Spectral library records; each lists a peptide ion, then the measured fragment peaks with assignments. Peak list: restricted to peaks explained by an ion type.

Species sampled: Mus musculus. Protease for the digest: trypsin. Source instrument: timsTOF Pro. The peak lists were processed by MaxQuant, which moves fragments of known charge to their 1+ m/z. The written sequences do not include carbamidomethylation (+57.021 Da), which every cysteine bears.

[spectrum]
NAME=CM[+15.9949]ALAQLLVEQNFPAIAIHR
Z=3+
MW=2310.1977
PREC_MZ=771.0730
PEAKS
308.071; I=55 <b2>
312.179; I=44 <y2>
357.176; I=27 <internal-VEQ>
372.150; I=31 <internal-EQN>
379.108; I=113 <b3>
389.238; I=70 <y7 2+>
425.262; I=57 <y3>
464.198; I=33 <a4>
471.217; I=34 <internal-VEQN>
492.192; I=104 <b4>
496.299; I=134 <y4>
563.229; I=93 <b5>
609.383; I=104 <y5>
674.263; I=31 <b6-NH3>
680.418; I=109 <y6>
691.287; I=263 <b6>
740.373; I=46 <b7-CH4SO>
776.376; I=43 <a7>
777.471; I=1000 <y7>
787.350; I=39 <b7-NH3>
804.371; I=471 <b7>
853.458; I=30 <b8-CH4SO>
889.461; I=33 <a8>
900.434; I=38 <b8-NH3>
917.454; I=358 <b8>
924.538; I=240 <y8>
1016.523; I=220 <b9>
1021.554; I=26 <y9-NH3>
1038.582; I=203 <y9>
1145.567; I=90 <b10>
1149.616; I=94 <y10-NH3>
1166.634; I=188 <y10>
1278.656; I=32 <y11-NH3>
1295.682; I=146 <y11>
1370.646; I=24 <b12-NH3>
1377.726; I=31 <y12-NH3>
1387.670; I=92 <b12>
1394.750; I=89 <y12>
1507.835; I=51 <y13>
1534.735; I=110 <b13>
1620.919; I=39 <y14>
1748.977; I=44 <y15>
1802.990; I=30 <y16-NH3>
1820.012; I=99 <y16>
1933.101; I=52 <y17>
2004.136; I=116 <y18>
Confidence: very high

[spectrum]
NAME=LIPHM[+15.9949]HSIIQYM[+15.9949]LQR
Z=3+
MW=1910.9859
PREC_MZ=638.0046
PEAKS
227.176; I=21 <b2>
416.259; I=20 <y3>
484.255; I=19 <y7 2+>
499.297; I=14 <y4-CH4SO>
519.210; I=29 <internal-PHM[+15.9949]H>
606.244; I=48 <internal-PHM[+15.9949]HS>
719.329; I=102 <internal-PHM[+15.9949]HSI>
726.359; I=108 <y5>
790.422; I=44 <y6-CH4SO>
832.406; I=53 <b7>
854.417; I=141 <y6>
903.505; I=16 <y7-CH4SO>
904.508; I=17 <y7-CH4SO iso1>
945.500; I=16 <b8>
967.500; I=63 <y7>
1080.586; I=10 <y8>
1186.636; I=27 <b10>
1588.770; I=30 <y12>
1621.827; I=293 <y13-CH4SO>
1667.816; I=29 <y13-H2O>
1668.796; I=87 <y13-NH3>
1685.823; I=1000 <y13>
Confidence: very high